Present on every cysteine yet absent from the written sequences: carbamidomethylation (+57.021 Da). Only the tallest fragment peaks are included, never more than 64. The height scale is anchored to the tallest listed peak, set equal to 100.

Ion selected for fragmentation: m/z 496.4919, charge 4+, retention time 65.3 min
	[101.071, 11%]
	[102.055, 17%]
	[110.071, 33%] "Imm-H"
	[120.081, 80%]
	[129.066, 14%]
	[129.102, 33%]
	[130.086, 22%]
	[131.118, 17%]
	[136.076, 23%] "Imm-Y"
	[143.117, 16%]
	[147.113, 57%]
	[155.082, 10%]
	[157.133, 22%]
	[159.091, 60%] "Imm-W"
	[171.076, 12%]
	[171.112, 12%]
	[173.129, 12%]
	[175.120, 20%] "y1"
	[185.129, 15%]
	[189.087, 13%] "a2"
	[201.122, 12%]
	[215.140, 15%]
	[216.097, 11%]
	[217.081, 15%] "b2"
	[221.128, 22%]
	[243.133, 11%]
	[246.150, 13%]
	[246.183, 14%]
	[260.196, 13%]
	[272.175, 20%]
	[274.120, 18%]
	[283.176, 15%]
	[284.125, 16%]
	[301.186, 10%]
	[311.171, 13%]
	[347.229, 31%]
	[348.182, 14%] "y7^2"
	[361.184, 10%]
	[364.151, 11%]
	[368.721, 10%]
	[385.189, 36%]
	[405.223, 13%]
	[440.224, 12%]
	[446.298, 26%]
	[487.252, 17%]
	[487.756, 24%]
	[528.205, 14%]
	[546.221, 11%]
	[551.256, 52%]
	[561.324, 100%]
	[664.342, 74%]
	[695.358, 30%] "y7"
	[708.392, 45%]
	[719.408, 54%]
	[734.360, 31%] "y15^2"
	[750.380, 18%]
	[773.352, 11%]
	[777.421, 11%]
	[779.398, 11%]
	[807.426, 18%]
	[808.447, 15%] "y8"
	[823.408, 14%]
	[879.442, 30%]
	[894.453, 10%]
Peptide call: TDWIGGSYSHALPGHASAR, fairly high
Molecular formula: C87H127N27O27; Monoisotopic mass: 1981.9395 Da; Precursor mass error: -0.5 ppm; Intensity explained: 17%; Backbone bonds with an ion: 5 of 18; Neutral mass: 1981.938 Da; Order taken from the database: T1-D2, W3-I4, G5-A11, P13-A18

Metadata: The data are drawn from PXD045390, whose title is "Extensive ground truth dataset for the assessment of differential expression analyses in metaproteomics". Peptides were generated by digestion with trypsin. Fragment spectra were generated by HCD and measured on Orbitrap Exploris 480.